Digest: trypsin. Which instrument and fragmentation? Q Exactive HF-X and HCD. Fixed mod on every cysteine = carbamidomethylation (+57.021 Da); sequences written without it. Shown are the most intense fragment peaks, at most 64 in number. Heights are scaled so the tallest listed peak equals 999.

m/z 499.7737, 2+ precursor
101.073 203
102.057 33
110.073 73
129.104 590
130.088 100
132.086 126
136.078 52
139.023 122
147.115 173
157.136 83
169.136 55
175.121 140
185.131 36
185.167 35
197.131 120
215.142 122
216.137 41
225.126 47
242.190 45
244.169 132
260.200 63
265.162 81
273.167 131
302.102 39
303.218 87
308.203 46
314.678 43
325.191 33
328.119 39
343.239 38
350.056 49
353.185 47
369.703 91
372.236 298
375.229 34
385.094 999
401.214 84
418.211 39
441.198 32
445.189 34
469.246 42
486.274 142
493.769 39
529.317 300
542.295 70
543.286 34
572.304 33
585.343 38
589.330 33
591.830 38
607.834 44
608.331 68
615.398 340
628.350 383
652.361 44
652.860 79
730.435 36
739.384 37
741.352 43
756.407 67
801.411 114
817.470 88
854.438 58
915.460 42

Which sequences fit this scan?
EIQPLNER (0.95)

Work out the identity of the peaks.
101.073 (immonium Q); 102.057 (a1+); 175.121 (y1+); 215.142 (a2+); 225.126 (b2-H2O+); 314.678 (y5++); 353.185 (b3-H2O+); 369.703 (y6-H2O++); 418.211 (y3+); 628.350 (y5+); 739.384 (y6-NH3+); 756.407 (y6+)

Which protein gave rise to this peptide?
Carbonic anhydrase (RAK27_12085, A0AAW9K5C5, Carnobacterium maltaromaticum), residues 240 to 247.

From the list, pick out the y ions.
y1, y3, y5 and y6.

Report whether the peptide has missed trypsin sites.
None present.